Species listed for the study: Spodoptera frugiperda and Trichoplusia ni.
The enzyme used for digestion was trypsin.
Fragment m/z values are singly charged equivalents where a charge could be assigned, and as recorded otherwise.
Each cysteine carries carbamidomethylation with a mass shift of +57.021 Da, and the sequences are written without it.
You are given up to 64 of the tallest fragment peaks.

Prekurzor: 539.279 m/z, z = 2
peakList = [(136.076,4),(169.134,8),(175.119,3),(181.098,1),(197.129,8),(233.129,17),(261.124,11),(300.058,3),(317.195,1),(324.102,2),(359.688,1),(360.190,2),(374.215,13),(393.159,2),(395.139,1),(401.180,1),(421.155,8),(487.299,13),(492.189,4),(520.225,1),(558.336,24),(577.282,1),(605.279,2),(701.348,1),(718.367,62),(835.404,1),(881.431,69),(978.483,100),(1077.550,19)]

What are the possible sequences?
{"VPYCALGAAR": "99%"}

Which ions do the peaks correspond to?
175.12 y1
317.20 y3
374.22 y4
487.30 y5
558.34 y6
718.37 y7
359.69 y7^2
881.43 y8
978.48 y9
197.13 b2
360.19 b3
520.23 b4
701.35 y7-NH3
169.13 a2
1077.55 precursor
233.13 internal-PY-CO
261.12 internal-PY
324.10 internal-YC
395.14 internal-YCA
421.16 internal-PYC
492.19 internal-PYCA
605.28 internal-PYCAL
136.08 imm. Y

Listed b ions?
b2, b3 and b4.

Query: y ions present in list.
y1, y3, y4, y5, y6, y7, y8 and y9.

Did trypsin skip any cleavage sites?
It has none.

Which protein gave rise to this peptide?
Ecdysteroid-phosphate phosphatase (LOC113498900, A0A7E5W3N1, Trichoplusia ni), residues 667 to 676.